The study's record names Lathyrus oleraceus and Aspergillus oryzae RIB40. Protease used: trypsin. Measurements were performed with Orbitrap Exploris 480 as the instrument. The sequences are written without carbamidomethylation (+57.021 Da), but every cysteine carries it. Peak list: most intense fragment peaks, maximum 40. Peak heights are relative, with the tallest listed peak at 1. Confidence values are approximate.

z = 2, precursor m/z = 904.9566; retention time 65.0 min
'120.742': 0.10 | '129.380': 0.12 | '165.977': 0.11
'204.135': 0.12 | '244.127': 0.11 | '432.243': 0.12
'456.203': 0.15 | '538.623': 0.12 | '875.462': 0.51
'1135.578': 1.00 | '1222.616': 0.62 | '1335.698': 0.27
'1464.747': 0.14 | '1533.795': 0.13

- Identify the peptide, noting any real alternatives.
  VGSTELSPYPQAFLDGK (confidence 99%)

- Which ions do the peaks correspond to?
  204.135 y2 | 432.243 y4 | 875.462 y8 | 1135.578 y10 | 1222.616 y11 | 1335.698 y12 | 1464.747 y13 | 244.127 b3 | 456.203 b5-H2O

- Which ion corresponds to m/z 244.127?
  The ion observed at m/z 244.127 is b3. It represents the first 3 residues (VGS), charge 1+.

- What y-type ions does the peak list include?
  y2, y4, y8, y10, y11, y12 and y13.

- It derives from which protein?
  DNA, SC009 (AO090009000539, Q2UTY5, Aspergillus oryzae), residues 141 to 157.